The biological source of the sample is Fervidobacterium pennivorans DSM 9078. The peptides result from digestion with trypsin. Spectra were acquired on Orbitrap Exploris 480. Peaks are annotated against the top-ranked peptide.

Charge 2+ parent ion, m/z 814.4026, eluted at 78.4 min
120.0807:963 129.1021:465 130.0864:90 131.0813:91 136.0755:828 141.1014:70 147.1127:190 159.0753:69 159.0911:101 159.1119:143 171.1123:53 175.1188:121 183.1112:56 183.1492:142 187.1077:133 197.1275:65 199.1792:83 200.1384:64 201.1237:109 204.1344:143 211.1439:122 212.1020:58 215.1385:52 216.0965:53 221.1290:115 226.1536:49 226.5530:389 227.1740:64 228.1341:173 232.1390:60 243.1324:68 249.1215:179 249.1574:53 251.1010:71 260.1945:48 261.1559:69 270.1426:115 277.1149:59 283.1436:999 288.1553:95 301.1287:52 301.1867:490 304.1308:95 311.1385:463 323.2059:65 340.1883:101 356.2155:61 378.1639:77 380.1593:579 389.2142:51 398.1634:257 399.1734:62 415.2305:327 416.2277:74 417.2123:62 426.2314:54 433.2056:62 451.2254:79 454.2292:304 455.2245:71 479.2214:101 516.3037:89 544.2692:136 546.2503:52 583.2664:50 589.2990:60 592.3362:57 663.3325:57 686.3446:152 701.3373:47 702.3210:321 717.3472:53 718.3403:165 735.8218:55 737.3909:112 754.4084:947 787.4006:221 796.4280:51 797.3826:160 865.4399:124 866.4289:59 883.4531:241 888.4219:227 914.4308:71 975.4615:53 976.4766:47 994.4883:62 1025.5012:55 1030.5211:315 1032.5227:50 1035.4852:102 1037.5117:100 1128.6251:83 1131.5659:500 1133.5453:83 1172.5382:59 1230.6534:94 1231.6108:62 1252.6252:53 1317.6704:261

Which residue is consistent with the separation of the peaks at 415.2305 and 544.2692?
The gap is 129.0387, which matches glutamate (E), residue mass 129.0426.

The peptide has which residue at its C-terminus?
Lysine, symbol K.

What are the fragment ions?
- 283.1436: a2
- 120.0807: Imm-F
- 754.4084: y7
- 136.0755: Imm-Y
- 380.1593: b3-H2O
- 1131.5659: y10
- 301.1867: y3
- 129.1021: y1-H2O
- 311.1385: b2
- 415.2305: y4
- 1030.5211: y9
- 454.2292: internal PLEN
- 1317.6704: y12
- 398.1634: internal ENPG
- 883.4531: y8
- 147.1127: y1
- 249.1215: internal TF
- 204.1344: y2
- 183.1492: internal PL-CO
- 544.2692: y5
- 187.1077: y2-NH3
- 865.4399: y8-H2O
- 211.1439: internal PL
- 270.1426: internal SVT-H2O
- 221.1290: internal TF-CO
- 737.3909: y7-NH3
- 201.1237: internal VT
- 340.1883: internal EPL
- 288.1553: internal SVT
- 130.0864: y1-NH3
- 378.1639: internal TFE
- 251.1010: internal YS
- 243.1324: internal LE
- 866.4289: y8-NH3
- 212.1020: internal NP
- 183.1112: internal VT-H2O
- 215.1385: internal LE-CO

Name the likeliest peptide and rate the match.
FYSVTFEPLENPGK
How sure: very strong
Lower-ranked matches: -

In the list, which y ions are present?
y1, y2, y3, y4, y5, y7, y8, y9, y10 and y12.

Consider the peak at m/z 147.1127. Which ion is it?
Peak m/z 147.1127 -> y1: the last residue (K), charge 1+.

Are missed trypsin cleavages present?
No missed sites.

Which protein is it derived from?
ABC-type multidrug transport system, ATPase component (Ferpe_1610, H9UDS6), residues 224 to 237.